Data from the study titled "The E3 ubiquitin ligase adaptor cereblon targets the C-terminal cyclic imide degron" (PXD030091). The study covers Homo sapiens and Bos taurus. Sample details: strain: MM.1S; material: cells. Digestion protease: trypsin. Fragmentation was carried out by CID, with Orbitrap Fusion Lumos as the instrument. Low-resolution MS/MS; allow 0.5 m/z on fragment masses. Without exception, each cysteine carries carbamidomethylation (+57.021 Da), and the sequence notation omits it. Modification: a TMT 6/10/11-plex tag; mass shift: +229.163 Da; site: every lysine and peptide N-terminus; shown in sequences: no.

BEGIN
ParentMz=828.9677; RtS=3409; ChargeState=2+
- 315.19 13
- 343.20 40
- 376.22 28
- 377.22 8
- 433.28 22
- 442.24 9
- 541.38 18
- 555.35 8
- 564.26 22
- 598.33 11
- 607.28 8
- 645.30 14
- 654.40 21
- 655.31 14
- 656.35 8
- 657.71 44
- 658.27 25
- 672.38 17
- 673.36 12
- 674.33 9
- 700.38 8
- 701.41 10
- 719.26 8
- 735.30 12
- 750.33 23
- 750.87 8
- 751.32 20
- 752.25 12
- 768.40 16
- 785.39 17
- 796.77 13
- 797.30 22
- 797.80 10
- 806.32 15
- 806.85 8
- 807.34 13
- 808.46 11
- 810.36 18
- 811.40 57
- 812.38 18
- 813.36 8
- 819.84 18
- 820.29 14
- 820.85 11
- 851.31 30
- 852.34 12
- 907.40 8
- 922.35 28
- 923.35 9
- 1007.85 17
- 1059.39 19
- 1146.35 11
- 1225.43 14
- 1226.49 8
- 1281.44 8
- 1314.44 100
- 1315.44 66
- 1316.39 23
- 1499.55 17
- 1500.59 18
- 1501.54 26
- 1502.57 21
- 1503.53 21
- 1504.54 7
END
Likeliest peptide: LPASHATWMGK
Confidence: confident
Mods: only the fixed ones | Mass error: -0.9 ppm | Share of listed intensity explained: 46% | Backbone bonds with an ion: 9 of 10 | Organism: Homo sapiens | Observed mass: 1655.921 Da | Order not shown by the fragments: P2-A3
Ion assignments:
376.22 y1+
433.28 y2+
564.26 y3+
750.33 y4+
851.31 y5+
922.35 y6+
1059.39 y7+
1146.35 y8+
1314.44 y10+
657.71 y10++
343.20 b1+
598.33 b4+
735.30 b5+
806.32 b6+
907.40 b7+
1281.44 b10+
315.19 a1+
819.84 precursor-H2O++
377.22 y1+ iso1
852.34 y5+ iso1
923.35 y6+ iso1
1315.44 y10+ iso1